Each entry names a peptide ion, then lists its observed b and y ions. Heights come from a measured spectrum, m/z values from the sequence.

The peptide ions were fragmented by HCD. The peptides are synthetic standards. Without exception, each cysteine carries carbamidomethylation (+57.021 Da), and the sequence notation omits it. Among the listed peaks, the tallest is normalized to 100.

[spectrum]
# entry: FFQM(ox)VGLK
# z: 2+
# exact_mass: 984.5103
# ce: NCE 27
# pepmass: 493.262
m/e;norm. int. (%);Ion
147.113;10;y1
260.197;4;y2
295.144;31;b2
317.218;15;y3
346.194;8;y6 2+
416.287;11;y4
419.728;37;y7 2+
423.203;5;b3
563.322;22;y5
570.238;4;b4
669.307;1;b5
691.381;100;y6
726.328;1;b6
838.449;33;y7

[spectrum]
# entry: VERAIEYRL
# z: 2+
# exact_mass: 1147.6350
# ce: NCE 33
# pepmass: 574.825
m/e;norm. int. (%);Ion
132.102;6;y1
229.118;13;b2
288.203;3;y2
385.219;16;b3
451.266;72;y3
456.257;6;b4
460.769;37;y7 2+
509.277;25;b8 2+
525.291;3;y8 2+
569.341;16;b5
580.309;16;y4
693.393;13;y5
698.383;100;b6
764.430;33;y6
861.446;16;b7

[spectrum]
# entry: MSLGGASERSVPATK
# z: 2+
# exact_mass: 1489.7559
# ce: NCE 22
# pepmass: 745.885
m/e;norm. int. (%);Ion
147.113;16;y1
248.160;25;y2
416.250;100;y4
538.264;7;b11 2+
580.307;9;y12 2+
636.849;38;y13 2+
680.365;16;y14 2+
758.452;8;y7
974.527;8;y9
1075.520;90;b11
1102.585;9;y11
1159.607;12;y12
1243.610;17;b13
1344.658;14;b14

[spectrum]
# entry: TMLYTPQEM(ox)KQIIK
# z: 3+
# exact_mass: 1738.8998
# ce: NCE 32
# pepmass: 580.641
m/e;norm. int. (%);Ion
147.113;12;y1
233.095;42;b2
260.197;11;y2
346.180;8;b3
373.281;4;y3
501.340;2;y4
517.289;2;y8 2+
565.816;100;y9 2+
616.339;39;y10 2+
697.871;22;y11 2+
754.413;37;y12 2+
776.470;2;y6
905.512;7;y7
1033.571;2;y8
1130.624;28;y9
1231.672;6;y10

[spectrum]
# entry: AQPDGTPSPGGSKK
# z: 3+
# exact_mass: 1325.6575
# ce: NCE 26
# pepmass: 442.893
m/e;norm. int. (%);Ion
147.113;8;y1
200.103;36;b2
275.208;1;y2
287.171;14;y6 2+
379.214;4;y8 2+
458.248;2;y10 2+
476.283;3;y5
515.762;4;y11 2+
564.288;100;y12 2+
570.252;2;b6
573.336;20;y6
660.367;3;y7
757.420;34;y8
915.489;10;y10
1030.516;6;y11

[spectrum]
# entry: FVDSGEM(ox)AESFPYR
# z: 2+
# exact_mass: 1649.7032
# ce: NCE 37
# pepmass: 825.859
m/e;norm. int. (%);Ion
175.119;42;y1
247.144;38;b2
338.182;10;y2
362.171;22;b3
435.235;100;y3
449.203;1;b4
506.225;1;b5
582.303;33;y4
635.267;3;b6
669.336;82;y5
798.378;42;y6
869.415;60;y7
1016.451;10;y8
1145.493;4;y9
1202.515;6;y10
1289.547;7;y11
1404.574;9;y12

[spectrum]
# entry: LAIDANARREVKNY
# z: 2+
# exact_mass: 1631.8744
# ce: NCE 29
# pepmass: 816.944
m/e;norm. int. (%);Ion
185.128;7;b2
296.124;3;y2
298.213;1;b3
413.233;2;b8 2+
413.239;2;b4
424.219;5;y3
491.283;1;b9 2+
518.288;2;y8 2+
523.287;2;y4
555.804;8;b10 2+
575.310;2;y9 2+
605.339;4;b11 2+
610.828;100;y10 2+
652.330;1;y5
668.342;3;y11 2+
669.386;21;b12 2+
724.884;4;y12 2+
726.408;13;b13 2+
760.402;3;y13 2+
808.431;96;y6
825.458;3;b8
981.559;2;b9
1209.670;2;b11

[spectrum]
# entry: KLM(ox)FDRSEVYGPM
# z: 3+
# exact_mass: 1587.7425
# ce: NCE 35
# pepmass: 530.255
m/e;norm. int. (%);Ion
150.058;20;y1
195.114;1;b3 2+
242.186;6;b2
247.111;100;y2
304.133;17;y3
389.222;2;b3
404.213;1;b6 2+
447.729;3;b7 2+
467.196;1;y4
512.250;60;b8 2+
561.784;59;b9 2+
643.316;17;b10 2+
651.317;1;b5
671.827;85;b11 2+
720.353;6;b12 2+
1023.493;4;b8
1122.561;4;b9

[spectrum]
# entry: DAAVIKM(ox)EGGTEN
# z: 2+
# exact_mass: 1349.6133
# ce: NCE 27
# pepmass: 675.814
m/e;norm. int. (%);Ion
133.061;34;y1
187.071;32;b2
258.108;100;b3
262.103;13;y2
357.177;64;b4
363.151;5;y3
420.173;4;y4
466.231;1;b9 2+
470.261;14;b5
477.194;5;y5
494.742;1;b10 2+
497.729;2;y9 2+
545.266;4;b11 2+
547.263;7;y10 2+
582.782;4;y11 2+
598.356;1;b6
606.237;2;y6
609.787;3;b12 2+
745.391;4;b7
753.272;5;y7
874.434;10;b8
881.367;35;y8
931.455;8;b9
988.477;5;b10
994.451;43;y9
1089.525;7;b11
1093.519;12;y10
1164.557;3;y11
1218.567;6;b12

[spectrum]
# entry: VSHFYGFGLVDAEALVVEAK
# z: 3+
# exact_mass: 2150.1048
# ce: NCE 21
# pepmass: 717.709
m/e;norm. int. (%);Ion
147.113;7;y1
187.108;2;b2
218.150;18;y2
324.167;1;b3
347.193;30;y3
429.750;3;y8 2+
446.261;45;y4
448.208;4;b8 2+
465.269;5;y9 2+
471.235;1;b4
504.751;60;b9 2+
522.782;7;y10 2+
545.329;55;y5
554.285;38;b10 2+
572.316;24;y11 2+
611.798;59;b11 2+
628.858;2;y12 2+
634.298;8;b5
647.317;28;b12 2+
658.413;61;y6
691.320;5;b6
711.838;35;b13 2+
729.451;70;y7
747.357;37;b14 2+
803.899;21;b15 2+
838.388;9;b7
853.433;15;b16 2+
858.493;55;y8
895.410;27;b8
902.967;4;b17 2+
929.530;31;y9
967.488;2;b18 2+
1008.494;73;b9
1026.526;4;y19 2+
1044.557;100;y10
1107.562;15;b10
1143.626;19;y11
1222.589;7;b11
1293.626;4;b12
1493.706;1;b14